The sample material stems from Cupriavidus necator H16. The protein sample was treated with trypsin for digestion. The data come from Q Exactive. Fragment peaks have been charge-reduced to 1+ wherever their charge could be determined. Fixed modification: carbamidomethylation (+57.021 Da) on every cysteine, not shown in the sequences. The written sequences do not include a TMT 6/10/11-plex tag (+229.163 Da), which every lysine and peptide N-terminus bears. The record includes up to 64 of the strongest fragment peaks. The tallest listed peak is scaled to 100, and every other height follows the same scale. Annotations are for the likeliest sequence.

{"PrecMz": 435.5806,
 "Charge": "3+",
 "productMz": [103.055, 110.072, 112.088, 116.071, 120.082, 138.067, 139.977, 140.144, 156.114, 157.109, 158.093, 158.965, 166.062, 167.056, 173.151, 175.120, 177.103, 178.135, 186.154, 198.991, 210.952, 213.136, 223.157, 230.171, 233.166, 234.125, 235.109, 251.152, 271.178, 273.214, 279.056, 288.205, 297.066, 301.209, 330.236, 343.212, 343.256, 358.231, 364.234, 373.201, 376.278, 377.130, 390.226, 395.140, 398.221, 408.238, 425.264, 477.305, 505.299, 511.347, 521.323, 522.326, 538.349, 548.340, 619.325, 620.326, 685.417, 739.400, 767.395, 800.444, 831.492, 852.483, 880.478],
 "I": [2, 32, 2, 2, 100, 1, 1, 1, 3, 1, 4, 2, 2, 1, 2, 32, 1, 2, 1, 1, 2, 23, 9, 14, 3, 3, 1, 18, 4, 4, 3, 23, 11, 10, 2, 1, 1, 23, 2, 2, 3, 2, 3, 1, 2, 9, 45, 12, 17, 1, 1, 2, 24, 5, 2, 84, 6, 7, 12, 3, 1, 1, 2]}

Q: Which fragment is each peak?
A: H immonium = 110.072; R-NH3 immonium = 112.088; F immonium = 120.082; y1-H2O = 157.109; y1-NH3 = 158.093; y1 = 175.120; y3++ = 213.136; int LH-CO = 223.157; whole tag = 230.171; int LH = 251.152; y2-NH3 = 271.178; a1 = 273.214; y2 = 288.205; b1 = 301.209; a2 = 330.236; y5++ = 343.212; b2 = 358.231; int LHL = 364.234; int FLH = 398.221; y3-NH3 = 408.238; y3 = 425.264; a3 = 477.305; b3 = 505.299; y4-NH3 = 521.323; y4 = 538.349; b4 = 620.326; y5 = 685.417; a5 = 739.400; b5 = 767.395; y6 = 800.444; a6 = 852.483; b6 = 880.478

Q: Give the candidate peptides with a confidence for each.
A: AGFDFLHLR
P(correct): 99%

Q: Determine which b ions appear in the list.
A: b1, b2, b3, b4, b5 and b6.